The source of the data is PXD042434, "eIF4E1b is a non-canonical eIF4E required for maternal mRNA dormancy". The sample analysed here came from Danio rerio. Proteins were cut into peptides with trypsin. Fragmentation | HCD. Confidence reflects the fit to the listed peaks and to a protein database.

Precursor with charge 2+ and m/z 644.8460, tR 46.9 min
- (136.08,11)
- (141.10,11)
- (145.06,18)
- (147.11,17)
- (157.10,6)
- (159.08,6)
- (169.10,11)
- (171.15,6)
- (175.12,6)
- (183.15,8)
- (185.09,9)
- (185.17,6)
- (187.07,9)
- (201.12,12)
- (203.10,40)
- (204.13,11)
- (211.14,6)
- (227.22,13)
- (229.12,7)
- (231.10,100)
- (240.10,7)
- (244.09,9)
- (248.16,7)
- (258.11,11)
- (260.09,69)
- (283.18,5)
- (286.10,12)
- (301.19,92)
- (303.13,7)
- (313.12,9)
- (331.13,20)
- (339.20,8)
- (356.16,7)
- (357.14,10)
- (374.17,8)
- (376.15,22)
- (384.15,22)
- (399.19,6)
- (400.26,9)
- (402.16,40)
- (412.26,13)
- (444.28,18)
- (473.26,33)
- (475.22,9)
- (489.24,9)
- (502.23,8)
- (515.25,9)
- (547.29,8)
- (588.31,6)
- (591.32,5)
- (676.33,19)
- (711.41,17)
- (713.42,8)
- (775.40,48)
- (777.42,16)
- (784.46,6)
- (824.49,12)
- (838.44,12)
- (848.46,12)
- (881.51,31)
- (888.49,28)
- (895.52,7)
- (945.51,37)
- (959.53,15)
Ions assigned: y1 at 147.11, a2 at 203.10, b2 at 231.10, y2 at 248.16, y4 at 444.28, y9^2 at 473.26, int(PASVM(ox)) at 502.23, y5 at 591.32, y7-64 at 713.42, y7 at 777.42, y8-64 at 784.46, y8 at 848.46, y9-64 at 881.51, y9 at 945.51
Sequence: TEIPASVM(ox)PVTK
Match probability: 99%
Modified residues: oxidation on M8
Molecular formula: C56H97N13O19S
Calculated monoisotopic mass: 1287.6744 Da
Precursor mass error: +2.3 ppm
Bond coverage: 8 of 11
Protein: RNA helicase (ddx61, E7F1G8)
Organism: Danio rerio
Neutral mass: 1287.677 Da
Order not fixed by the main ion series: T1-E2, S6-V7, P9-V10